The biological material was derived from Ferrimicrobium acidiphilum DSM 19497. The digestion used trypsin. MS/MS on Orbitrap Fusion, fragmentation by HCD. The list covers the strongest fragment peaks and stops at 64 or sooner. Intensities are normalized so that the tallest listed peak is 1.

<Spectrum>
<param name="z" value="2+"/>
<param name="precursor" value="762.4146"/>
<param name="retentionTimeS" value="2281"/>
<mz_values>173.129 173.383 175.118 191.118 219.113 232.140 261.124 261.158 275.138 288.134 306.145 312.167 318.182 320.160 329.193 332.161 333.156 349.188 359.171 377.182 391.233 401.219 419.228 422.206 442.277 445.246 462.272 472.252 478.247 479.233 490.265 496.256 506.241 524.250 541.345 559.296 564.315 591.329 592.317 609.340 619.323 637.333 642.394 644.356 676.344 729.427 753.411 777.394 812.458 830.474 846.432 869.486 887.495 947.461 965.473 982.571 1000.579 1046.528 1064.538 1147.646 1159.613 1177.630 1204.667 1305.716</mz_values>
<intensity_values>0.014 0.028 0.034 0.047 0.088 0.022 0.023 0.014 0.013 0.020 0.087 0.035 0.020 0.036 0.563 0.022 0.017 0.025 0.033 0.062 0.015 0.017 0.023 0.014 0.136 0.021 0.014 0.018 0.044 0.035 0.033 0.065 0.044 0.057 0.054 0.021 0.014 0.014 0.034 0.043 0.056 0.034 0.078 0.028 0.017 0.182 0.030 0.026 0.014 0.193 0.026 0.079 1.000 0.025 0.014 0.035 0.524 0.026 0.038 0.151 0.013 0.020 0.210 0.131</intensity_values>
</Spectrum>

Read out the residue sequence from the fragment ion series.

A precursor at m/z 762.4146 with charge 2+ means a neutral mass of 1522.815 Da.

For the y series, read from the C-terminus and start from water plus a proton (19.018):
y1 175.118: +156.100 = R
y2 232.140: +57.022 = G
y3 329.193: +97.053 = P
y4 442.277: +113.084 = L/I
y5 541.345: +99.068 = V
y6 642.394: +101.049 = T
y7 729.427: +87.033 = S
y8 830.474: +101.047 = T
y9 887.495: +57.021 = G
y10 1000.579: +113.084 = L/I
y11 1147.646: +147.067 = F
y12 1204.667: +57.021 = G
y13 1305.716: +101.049 = T
Remaining mass between the last y ion and MH+: 218.11 = a gap that fits A + F (order open)

b ions read from the N-terminal end; the starting point is a proton (1.007):
b2 219.113: +218.106 = a gap that fits A + F (order open)
b3 320.160: +101.047 = T
b4 377.182: +57.022 = G
b5 524.250: +147.068 = F
b6 637.333: +113.083 = L/I

These steps get as far as [gap 218.106]TGFLGTSTVLPGR, leaving the gaps open. L is written for L/I.

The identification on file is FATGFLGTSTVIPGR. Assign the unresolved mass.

The gap of 218.106 is FA, calculated 218.106.
The whole peptide comes to 1522.814 Da, against 1522.815 measured.

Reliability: 99%
Peak annotations: y_1 (175.118); y_2 (232.140); y_3 (329.193); y_4 (442.277); y_5 (541.345); y_6 (642.394); y_7 (729.427); y_8 (830.474); y_9 (887.495); y_10 (1000.579); y_11 (1147.646); y_12 (1204.667); y_13 (1305.716); b_2 (219.113); b_3 (320.160); b_4 (377.182); b_5 (524.250); b_6 (637.333); y_3-NH3 (312.167); y_8-H2O (812.458); y_9-H2O (869.486); y_10-H2O (982.571); y_13-H2O²⁺ (644.356); b_4-H2O (359.171); b_5-H2O (506.241); b_6-H2O (619.323); b_7-H2O (676.344); b_8-H2O (777.394); b_10-H2O (965.473); b_11-H2O (1064.538); b_12-H2O (1177.630); a_2 (191.118); a_4 (349.188); a_5 (496.256); a_6 (609.340); precursor-H2O²⁺ (753.411); internal FL (261.158); internal TGF-H2O (288.134); internal TGF (306.145); internal GFL (318.182); internal TGFL (419.228)